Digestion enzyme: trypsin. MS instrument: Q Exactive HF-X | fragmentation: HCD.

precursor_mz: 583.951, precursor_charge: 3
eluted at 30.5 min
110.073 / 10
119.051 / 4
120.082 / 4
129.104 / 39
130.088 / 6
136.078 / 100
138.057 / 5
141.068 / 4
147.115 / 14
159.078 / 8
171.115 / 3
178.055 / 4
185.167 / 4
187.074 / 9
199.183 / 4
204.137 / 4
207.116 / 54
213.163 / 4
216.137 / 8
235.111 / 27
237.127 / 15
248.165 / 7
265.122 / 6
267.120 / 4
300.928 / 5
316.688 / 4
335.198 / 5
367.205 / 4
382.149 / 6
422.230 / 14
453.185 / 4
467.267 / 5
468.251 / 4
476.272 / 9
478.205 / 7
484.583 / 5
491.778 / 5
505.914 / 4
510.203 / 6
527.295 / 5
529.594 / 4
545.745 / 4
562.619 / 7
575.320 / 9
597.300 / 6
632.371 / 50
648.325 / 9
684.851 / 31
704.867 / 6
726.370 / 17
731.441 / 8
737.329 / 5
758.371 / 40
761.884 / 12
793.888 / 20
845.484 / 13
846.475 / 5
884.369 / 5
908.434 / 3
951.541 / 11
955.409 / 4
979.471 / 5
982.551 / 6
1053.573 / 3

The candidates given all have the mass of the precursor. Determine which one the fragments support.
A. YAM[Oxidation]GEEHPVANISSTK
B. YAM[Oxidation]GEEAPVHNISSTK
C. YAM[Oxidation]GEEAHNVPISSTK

C, which is YAM[Oxidation]GEEAHNVPISSTK.

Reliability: confident
Marked peaks: 136.078 = immonium Y, 207.116 = a2, 632.371 = y6, 758.371 = y14++, 129.104 = y1-H2O, 684.851 = y13++, 235.111 = b2, 793.888 = y15++, 726.370 = y14-CH4SO++, 422.230 = y4, 147.115 = y1, 845.484 = y8, 761.884 = y15-CH4SO++, 110.073 = immonium H, 187.074 = int GE, 159.078 = int GE-CO, 731.441 = y7, 562.619 = prec-CH4SO+++, 248.165 = y2, 130.088 = y1-NH3, 510.203 = b9++, 982.551 = y9, 382.149 = b3, 335.198 = y3, 491.778 = y9++, 527.295 = y10++, 453.185 = b8++, 955.409 = b9-CH4SO, 529.594 = y15+++, 316.688 = y6++, 505.914 = y14+++, 1053.573 = y10